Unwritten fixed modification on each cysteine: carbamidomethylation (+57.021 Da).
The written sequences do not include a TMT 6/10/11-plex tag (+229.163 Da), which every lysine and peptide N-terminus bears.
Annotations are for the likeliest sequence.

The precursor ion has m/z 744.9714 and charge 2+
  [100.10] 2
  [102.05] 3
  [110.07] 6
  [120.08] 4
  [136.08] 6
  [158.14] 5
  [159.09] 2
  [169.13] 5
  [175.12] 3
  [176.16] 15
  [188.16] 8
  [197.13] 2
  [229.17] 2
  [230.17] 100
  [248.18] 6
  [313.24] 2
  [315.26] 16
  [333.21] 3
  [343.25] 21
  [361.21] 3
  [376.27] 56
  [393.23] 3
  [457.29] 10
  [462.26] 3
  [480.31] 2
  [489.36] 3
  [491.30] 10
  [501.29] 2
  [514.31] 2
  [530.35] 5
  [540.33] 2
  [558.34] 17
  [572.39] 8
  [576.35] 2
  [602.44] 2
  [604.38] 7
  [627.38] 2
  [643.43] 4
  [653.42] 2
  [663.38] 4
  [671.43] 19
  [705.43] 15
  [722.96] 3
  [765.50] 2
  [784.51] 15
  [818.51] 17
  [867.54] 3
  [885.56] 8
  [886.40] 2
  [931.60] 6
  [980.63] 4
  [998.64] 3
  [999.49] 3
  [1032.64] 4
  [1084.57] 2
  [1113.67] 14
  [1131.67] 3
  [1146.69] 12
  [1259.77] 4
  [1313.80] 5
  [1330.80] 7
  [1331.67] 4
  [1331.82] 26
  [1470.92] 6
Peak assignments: {"y1": 376.27, "y2": 491.30, "y3": 604.38, "y4": 705.43, "y5": 818.51, "y6": 931.60, "y7": 1032.64, "y8": 1146.69, "b1": 343.25, "b2": 457.29, "b3": 558.34, "b4": 671.43, "b5": 784.51, "b6": 885.56, "b7": 998.64, "b8": 1113.67, "b3-H2O": 540.33, "b4-H2O": 653.42, "b6-H2O": 867.54, "b7-H2O": 980.63, "a1": 315.26, "a3": 530.35, "a4": 643.43, "intact tag": 230.17}
Assignment: INTILTIDK - 0.99
Modified residues: only the fixed ones
Elemental formula: C62[13C]8H123N13[15N]2O19
Monoisotopic mass: 1487.9329 Da
Precursor mass error: -3.1 ppm
Intensity explained: 68%
Bonds covered: 8 of 8
Protein's organism: Nematostella vectensis
Precursor neutral mass: 1487.928 Da
Order not fixed by the main ion series: none

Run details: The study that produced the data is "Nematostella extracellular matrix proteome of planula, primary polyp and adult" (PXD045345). The sample material stems from Nematostella vectensis. The protease used was trypsin. Which instrument? Q Exactive.